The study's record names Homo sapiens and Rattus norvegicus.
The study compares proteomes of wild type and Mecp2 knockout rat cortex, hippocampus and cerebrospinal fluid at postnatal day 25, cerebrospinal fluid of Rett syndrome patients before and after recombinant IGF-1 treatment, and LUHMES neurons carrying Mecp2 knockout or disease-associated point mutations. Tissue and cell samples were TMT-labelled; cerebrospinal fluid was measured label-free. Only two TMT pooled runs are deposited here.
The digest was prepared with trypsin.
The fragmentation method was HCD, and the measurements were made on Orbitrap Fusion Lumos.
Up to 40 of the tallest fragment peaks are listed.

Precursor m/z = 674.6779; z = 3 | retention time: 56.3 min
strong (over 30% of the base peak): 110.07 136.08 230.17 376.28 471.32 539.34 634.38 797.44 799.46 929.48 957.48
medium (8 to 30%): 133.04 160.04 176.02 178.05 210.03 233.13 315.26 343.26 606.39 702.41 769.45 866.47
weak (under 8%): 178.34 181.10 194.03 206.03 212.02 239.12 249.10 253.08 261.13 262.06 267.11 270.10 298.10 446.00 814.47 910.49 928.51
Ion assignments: imm. H at 110.07, imm. C(cam) at 133.04, imm. Y at 136.08, whole tag at 230.17, int. PY-CO at 233.13, int. HE-CO at 239.12, int. HE-H2O at 249.10, int. PY at 261.13, int. HE at 267.11, int. C(cam)H-CO at 270.10, int. C(cam)H at 298.10, a(1)+ at 315.26, b(1)+ at 343.26, y(1)+ at 376.28, b(2)+ at 471.32, y(2)+ at 539.34, a(3)+ at 606.39, b(3)+ at 634.38, y(3)+ at 702.41, a(4)+ at 769.45, b(4)+ at 797.44, y(4)+ at 799.46, y(5)-H2O+ at 910.49, y(5)+ at 928.51, a(5)+ at 929.48, b(5)+ at 957.48
Top candidate: (tmt)-IQYYC(cam)HEPYYK(tmt) (0.99)
Theoretical neutral mass: 2021.0123 Da; Error: -0.2 ppm; Cleavages seen: 10 of 10; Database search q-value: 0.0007; Protein match: Complement C1r subcomponent (C1R, P00736); Taxon: Homo sapiens; Measured neutral mass: 2021.012 Da; Residues whose order the peaks leave open: none